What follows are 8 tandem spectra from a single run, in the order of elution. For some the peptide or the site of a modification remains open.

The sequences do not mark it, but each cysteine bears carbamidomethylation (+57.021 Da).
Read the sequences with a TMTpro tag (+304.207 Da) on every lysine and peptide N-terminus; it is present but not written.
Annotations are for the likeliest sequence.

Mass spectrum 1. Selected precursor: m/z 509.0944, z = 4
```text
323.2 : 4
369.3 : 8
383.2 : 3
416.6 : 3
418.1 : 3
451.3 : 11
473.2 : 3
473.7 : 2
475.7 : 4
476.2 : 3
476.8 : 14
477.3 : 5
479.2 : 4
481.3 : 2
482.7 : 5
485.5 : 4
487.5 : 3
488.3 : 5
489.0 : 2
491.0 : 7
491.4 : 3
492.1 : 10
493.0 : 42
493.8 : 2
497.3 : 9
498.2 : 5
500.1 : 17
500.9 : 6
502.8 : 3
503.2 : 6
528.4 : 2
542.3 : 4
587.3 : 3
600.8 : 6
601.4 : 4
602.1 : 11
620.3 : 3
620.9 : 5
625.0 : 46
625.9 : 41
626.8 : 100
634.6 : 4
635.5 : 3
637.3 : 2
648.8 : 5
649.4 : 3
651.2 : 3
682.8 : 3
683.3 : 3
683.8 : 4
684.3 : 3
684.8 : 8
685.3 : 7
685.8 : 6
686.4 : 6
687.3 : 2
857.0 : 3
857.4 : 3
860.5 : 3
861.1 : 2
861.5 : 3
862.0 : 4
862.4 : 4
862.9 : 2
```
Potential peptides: unidentified

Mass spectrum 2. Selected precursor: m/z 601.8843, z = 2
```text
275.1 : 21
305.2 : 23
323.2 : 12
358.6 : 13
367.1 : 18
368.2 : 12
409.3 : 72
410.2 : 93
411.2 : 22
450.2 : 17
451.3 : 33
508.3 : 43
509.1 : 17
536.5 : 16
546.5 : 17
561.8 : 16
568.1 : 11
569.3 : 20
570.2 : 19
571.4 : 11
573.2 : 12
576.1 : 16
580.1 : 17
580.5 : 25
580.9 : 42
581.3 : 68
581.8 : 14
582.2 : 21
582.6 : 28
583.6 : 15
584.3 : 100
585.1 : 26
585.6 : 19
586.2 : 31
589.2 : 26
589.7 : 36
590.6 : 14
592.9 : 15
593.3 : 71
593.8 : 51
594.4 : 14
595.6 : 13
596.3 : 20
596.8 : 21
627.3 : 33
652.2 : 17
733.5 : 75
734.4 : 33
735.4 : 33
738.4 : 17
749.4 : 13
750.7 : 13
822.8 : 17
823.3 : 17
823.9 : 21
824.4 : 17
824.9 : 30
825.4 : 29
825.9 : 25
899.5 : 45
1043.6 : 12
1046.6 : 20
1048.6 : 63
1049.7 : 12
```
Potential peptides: none found

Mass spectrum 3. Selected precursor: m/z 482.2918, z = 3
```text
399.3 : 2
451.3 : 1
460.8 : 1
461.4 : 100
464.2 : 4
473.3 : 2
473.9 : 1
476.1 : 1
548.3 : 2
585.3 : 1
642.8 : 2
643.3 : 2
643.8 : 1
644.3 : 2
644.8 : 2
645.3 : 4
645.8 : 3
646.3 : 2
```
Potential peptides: no reliable match

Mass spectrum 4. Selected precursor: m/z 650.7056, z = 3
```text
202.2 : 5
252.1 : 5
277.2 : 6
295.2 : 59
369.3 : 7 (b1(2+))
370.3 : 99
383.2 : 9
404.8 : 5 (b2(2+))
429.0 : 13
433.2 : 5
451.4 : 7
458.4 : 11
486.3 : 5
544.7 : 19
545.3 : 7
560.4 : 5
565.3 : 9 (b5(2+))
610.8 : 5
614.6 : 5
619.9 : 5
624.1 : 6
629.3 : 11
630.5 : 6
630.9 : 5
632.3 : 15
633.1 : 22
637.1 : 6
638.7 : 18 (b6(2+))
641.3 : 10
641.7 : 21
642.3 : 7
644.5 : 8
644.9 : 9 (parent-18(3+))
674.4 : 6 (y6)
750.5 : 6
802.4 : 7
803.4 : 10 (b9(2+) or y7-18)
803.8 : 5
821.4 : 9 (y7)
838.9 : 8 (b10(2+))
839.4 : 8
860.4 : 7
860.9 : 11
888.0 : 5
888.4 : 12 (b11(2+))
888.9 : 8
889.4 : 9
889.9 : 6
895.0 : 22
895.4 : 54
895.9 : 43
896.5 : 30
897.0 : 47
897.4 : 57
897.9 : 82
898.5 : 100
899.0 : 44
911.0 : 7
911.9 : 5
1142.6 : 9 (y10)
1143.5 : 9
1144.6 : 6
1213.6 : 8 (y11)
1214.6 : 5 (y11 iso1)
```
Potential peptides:
1. KAGTYFSNQAVR (75%)
2. none of these (25%)

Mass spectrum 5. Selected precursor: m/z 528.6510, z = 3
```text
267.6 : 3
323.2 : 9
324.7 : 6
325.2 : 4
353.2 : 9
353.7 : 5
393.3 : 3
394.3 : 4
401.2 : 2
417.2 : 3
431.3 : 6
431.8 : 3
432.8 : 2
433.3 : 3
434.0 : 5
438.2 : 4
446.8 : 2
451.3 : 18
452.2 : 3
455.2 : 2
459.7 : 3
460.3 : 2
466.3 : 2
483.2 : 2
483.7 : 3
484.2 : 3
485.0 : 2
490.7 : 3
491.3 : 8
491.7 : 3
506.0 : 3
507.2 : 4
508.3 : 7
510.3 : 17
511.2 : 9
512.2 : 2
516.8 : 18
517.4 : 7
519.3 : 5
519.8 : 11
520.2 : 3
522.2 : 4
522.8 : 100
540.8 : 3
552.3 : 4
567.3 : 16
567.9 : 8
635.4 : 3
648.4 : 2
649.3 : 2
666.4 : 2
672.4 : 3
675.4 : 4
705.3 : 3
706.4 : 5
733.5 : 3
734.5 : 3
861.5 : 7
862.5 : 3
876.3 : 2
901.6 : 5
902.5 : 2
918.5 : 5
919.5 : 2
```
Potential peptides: unidentified

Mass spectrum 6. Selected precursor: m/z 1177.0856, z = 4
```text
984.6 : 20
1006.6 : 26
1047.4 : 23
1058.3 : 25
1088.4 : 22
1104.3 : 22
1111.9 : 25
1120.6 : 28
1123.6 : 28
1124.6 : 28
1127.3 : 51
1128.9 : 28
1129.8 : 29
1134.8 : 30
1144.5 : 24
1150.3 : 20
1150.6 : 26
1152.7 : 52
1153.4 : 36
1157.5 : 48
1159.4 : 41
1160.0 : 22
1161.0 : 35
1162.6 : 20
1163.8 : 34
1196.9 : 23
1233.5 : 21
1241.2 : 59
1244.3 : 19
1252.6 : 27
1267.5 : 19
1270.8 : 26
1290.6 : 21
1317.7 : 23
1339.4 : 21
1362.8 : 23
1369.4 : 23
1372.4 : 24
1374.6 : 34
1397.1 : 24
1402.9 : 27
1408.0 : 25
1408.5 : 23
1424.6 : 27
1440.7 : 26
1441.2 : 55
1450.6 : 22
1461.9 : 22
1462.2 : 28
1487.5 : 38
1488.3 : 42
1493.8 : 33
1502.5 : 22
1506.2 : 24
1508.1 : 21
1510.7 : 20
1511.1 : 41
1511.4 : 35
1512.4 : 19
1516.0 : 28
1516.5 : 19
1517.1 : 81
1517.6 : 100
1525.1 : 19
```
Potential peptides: unassigned

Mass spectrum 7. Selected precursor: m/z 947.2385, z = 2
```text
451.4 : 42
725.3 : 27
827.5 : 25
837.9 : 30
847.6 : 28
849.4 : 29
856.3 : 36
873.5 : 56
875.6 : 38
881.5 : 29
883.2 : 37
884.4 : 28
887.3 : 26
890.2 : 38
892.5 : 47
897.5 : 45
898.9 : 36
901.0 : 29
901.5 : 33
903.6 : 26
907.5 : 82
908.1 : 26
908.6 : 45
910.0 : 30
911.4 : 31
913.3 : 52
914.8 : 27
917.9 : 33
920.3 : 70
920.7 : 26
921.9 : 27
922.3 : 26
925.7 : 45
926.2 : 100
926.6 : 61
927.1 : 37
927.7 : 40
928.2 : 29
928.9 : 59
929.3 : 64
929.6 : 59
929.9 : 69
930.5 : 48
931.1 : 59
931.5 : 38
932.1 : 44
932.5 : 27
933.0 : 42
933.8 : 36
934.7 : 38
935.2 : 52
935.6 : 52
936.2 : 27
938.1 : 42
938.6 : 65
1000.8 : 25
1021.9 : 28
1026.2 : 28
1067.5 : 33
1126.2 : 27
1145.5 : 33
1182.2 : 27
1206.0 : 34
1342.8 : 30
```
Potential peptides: no peptide assigned

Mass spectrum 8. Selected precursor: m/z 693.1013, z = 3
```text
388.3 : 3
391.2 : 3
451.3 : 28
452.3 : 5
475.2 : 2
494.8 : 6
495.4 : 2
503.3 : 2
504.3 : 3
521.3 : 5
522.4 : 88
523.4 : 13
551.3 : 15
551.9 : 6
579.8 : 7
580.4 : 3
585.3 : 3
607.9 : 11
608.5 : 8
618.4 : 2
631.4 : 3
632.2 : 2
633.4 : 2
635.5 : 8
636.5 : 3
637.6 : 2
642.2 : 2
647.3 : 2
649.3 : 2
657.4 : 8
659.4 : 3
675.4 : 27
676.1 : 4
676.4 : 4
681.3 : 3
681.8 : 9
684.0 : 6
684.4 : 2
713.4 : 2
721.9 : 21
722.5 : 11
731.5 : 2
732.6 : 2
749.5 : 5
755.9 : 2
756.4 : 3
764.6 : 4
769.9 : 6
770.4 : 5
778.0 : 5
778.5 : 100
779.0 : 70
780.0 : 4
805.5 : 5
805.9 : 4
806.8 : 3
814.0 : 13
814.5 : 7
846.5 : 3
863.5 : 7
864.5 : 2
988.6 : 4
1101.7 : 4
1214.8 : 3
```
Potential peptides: no confident match

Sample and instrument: Species of origin: Homo sapiens. Sample conditions: strain: Ramos; material: cells; extract: streptavidin enrichment of probe-labelled proteins (protein-directed ABPP); method: TMT multiplex, MS3, Orbitrap; multiplexed conditions: DMSO or competitors FWG-1A, FWG-1B, FWG-2A, FWG-2B (50 µM, 3 h) followed by alkyne probes FWG-3A, FWG-3B, FWG-4A, FWG-4B (10 µM, 1 h); fraction: 01. The sample was digested using trypsin. Ions fragmented via CID. The fragment scans are low resolution (about ±0.5 m/z).